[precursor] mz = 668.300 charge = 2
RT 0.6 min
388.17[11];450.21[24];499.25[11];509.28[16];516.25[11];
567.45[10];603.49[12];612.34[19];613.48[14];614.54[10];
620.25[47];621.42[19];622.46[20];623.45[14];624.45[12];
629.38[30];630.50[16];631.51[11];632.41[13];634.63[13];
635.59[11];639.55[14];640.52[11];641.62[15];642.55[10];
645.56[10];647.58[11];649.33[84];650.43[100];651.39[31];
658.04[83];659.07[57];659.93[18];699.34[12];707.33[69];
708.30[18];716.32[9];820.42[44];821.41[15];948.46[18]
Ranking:
- SDNAQLSGLC[Carbamidomethyl]DR (prob. 99%)
Modified residues: carbamidomethylation on C10; Molecular formula: C51H86N18O22S; Calculated mass: 1334.5885 Da; Share of listed intensity explained: 39%; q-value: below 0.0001; Neutral mass: 1334.585 Da; Residues whose order the peaks leave open: S1-D2, N3-A4, G8-L9, C10-R12
Fragment assignments: [(388.17, "b4"), (450.21, "y3"), (499.25, "b5-NH3"), (516.25, "b5"), (567.45, "y10^2"), (612.34, "b6-NH3"), (620.25, "y5"), (621.42, "y5 13C"), (629.38, "b6"), (630.50, "b6 13C"), (699.34, "b7-NH3"), (707.33, "y6"), (708.30, "y6 13C"), (716.32, "b7"), (820.42, "y7"), (821.41, "y7 13C"), (948.46, "y8")]

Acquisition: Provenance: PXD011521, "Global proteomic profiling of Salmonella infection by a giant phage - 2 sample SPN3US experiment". Enzyme used for proteolysis: trypsin. These spectra were measured on LTQ Orbitrap Velos. Fragment tolerance: 0.5 m/z.